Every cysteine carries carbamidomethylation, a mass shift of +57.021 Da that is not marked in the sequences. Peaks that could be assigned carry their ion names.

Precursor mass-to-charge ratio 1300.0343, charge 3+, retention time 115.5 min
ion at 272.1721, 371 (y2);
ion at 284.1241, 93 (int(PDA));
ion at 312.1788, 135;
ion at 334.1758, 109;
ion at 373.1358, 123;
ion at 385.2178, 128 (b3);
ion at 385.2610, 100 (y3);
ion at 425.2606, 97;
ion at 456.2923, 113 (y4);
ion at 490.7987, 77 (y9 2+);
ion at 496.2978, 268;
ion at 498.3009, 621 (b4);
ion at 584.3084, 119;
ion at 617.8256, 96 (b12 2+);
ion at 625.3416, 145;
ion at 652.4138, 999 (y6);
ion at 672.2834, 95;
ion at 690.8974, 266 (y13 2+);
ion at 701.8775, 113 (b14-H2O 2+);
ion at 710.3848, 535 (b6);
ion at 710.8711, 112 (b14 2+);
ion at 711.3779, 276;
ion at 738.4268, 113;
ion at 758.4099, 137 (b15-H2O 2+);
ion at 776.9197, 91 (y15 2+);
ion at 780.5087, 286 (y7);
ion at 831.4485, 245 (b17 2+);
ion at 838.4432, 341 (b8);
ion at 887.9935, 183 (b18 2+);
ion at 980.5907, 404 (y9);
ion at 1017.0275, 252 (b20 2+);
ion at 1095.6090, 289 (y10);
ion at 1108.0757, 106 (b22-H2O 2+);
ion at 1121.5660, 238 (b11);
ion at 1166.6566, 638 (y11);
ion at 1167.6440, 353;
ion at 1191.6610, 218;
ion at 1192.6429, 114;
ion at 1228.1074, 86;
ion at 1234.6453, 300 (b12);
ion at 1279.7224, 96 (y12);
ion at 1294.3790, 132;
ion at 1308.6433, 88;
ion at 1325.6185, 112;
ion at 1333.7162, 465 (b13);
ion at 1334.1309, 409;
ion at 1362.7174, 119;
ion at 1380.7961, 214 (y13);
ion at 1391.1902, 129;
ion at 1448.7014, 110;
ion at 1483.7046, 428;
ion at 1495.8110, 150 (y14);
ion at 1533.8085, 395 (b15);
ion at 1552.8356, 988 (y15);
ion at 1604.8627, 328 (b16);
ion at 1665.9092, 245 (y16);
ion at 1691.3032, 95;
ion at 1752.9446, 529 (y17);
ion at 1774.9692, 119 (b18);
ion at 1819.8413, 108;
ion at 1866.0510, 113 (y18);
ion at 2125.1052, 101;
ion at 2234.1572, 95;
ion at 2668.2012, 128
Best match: RVEIPDAGPGEIVSIAGIEEISIGDTIADAEKPVALPR
Conf.: 0.99
Elemental formula: C171H285N45O58 | Calculated monoisotopic mass: 3897.0735 Da | Error: +1.9 ppm | Share of listed intensity explained: 71% | Bond coverage: 27 of 37 | From protein: Large ribosomal subunit assembly factor BipA (typA, Q1D6Z7) | Residues: 264-301 | Observed mass: 3897.081 Da

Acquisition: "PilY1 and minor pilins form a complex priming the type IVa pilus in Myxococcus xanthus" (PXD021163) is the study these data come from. Sample: Myxococcus xanthus DK 1622. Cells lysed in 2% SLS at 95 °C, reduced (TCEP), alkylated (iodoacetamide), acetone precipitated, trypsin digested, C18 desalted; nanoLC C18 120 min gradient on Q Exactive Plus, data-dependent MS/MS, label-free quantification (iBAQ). Protein cleavage by trypsin.